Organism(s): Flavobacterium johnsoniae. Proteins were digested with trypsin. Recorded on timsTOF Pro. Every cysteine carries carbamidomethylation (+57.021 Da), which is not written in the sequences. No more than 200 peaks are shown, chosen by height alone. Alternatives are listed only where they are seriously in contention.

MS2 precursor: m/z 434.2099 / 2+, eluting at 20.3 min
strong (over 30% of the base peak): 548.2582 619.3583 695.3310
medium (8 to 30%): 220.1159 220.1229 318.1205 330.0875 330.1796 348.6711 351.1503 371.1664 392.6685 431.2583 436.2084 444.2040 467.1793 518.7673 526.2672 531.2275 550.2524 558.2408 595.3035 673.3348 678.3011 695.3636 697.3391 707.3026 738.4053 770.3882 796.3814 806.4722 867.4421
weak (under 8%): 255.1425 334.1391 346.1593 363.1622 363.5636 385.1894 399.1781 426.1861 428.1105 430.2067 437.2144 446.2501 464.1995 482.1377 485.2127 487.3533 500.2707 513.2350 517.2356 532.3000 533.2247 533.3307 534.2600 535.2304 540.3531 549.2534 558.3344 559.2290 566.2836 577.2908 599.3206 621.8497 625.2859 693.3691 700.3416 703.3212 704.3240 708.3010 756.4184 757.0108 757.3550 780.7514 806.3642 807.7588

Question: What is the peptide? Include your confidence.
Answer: ATFNVCR
Assignment confidence: fairly confident

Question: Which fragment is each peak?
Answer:
318.1205: y2-NH3
531.2275: y4-NH3
548.2582: y4
678.3011: y5-NH3
695.3310: y5
796.3814: y6

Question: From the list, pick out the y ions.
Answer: y4, y5 and y6.

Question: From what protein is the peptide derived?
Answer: Polysaccharide deacetylase (BKM63_16045, A0A1J7BNY8), residues 62 to 68.